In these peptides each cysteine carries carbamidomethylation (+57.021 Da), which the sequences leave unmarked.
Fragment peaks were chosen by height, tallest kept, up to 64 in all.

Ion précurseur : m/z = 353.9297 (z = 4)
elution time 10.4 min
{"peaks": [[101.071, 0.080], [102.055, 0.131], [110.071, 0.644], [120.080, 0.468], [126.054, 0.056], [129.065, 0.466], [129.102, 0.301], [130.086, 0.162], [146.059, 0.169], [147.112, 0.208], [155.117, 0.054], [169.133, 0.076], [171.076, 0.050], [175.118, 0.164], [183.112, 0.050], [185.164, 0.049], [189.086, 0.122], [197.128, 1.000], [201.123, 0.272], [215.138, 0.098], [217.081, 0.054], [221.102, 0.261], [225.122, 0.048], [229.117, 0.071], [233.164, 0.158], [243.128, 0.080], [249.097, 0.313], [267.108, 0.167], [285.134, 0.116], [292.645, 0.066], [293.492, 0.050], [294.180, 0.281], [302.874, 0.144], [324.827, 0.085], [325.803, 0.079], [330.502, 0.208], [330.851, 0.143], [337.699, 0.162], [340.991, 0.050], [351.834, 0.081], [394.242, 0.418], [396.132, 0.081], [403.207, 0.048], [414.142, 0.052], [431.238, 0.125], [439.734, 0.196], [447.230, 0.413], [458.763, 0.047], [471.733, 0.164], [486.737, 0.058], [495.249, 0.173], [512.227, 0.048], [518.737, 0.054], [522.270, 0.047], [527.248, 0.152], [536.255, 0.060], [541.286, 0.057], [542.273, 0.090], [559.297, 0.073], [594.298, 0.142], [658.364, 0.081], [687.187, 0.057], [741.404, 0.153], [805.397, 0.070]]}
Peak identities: 147.112 is y(1); 294.180 is y(2); 431.238 is y(3); 559.297 is y(4); 658.364 is y(5); 805.397 is y(6); 403.207 is y(6)++; 471.733 is y(7)++; 536.255 is y(8)++; 129.102 is y(1)-H2O; 130.086 is y(1)-NH3; 541.286 is y(4)-H2O; 542.273 is y(4)-NH3; 741.404 is y(6)-CH4SO; 439.734 is y(7)-CH4SO++; 527.248 is y(8)-H2O++; 225.122 is b(2)-H2O; 102.055 is a(1); 215.138 is a(2); 396.132 is int. EHM[Oxidation]-H2O; 414.142 is int. EHM[Oxidation]; 512.227 is int. HM[Oxidation]VQ; 101.071 is Imm-Q; 110.071 is Imm-H; 120.080 is Imm-F
Proposed sequence: EIVEHM[Oxidation]VQHFK, 99%
Formula: C63H97N17O18S
Mass error: -1.5 ppm
Matched intensity: 38%
Bond coverage: 8 of 10
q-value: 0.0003
Source protein: Protein argonaute-2 (Ago2, Q8CJG0)
Precursor neutral mass: 1411.690 Da

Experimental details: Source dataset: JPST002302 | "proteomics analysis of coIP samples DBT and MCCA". The material is from Mus musculus. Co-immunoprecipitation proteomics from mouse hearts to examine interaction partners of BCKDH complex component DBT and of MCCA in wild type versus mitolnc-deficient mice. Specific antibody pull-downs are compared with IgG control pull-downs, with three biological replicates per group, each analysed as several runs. Experimental condition: genotype: wild type; treatment: anti-MCCA antibody pull-down. Cleaved with trypsin. MS instrument: Q Exactive | fragmentation: HCD.